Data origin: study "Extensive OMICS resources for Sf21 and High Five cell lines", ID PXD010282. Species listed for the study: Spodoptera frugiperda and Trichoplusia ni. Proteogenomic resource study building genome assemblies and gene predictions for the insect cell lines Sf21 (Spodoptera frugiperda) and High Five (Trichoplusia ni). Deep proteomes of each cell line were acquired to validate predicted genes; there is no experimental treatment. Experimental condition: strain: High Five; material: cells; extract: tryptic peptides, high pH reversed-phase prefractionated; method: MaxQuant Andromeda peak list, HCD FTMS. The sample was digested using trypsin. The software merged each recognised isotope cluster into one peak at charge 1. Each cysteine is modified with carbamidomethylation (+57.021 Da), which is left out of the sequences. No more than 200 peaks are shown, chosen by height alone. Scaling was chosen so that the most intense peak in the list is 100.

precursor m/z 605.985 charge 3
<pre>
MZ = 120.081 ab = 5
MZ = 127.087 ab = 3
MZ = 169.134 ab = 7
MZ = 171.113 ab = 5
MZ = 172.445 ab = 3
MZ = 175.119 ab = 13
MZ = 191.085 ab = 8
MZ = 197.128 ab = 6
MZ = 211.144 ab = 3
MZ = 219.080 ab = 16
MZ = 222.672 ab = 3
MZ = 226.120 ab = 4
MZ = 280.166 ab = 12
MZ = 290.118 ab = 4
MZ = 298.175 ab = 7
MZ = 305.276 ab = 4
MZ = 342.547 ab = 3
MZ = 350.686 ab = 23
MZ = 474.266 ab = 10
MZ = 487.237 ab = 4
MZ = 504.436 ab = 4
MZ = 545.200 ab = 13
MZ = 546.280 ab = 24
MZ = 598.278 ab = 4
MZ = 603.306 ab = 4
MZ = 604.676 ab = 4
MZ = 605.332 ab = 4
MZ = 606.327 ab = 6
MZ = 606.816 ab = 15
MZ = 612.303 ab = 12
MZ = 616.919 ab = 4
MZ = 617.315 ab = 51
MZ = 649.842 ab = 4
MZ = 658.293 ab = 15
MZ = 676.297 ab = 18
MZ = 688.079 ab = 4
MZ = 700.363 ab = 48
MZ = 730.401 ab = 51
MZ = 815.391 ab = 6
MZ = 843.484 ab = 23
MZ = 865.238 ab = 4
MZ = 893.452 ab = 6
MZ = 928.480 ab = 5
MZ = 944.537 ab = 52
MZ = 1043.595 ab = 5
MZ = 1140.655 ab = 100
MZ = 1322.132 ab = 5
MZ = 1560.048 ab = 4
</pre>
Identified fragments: {"175.119": "y(1) +R", "546.280": "y(4) +SFH", "617.315": "y(5) +A", "730.401": "y(6) +I", "843.484": "y(7) +L", "944.537": "y(8) +T", "1043.595": "y(9) +V", "1140.655": "y(10) +P", "219.080": "b(2) +M(ox)A", "290.118": "b(3) +A", "676.297": "b(7)", "226.120": "b(3)-CH4SO", "545.200": "b(6)-H2O", "612.303": "b(7)-CH4SO", "658.293": "b(7)-H2O", "191.085": "a(2)", "169.134": "int. PV-CO", "197.128": "int. PV", "211.144": "int. IP", "280.166": "int. PVT-H2O", "298.175": "int. PVT", "120.081": "imm F"}
Top candidate: M(ox)AADGTIPVTLIASFHR
Confidence: near certain
Also possible: n/a
Calculated mass: 1814.9349 Da; Share of listed intensity explained: 70%; Bonds covered: 10 of 16; Observed mass: 1814.933 Da; Order not fixed by the main ion series: M1-A2, D4-I7, S14-H16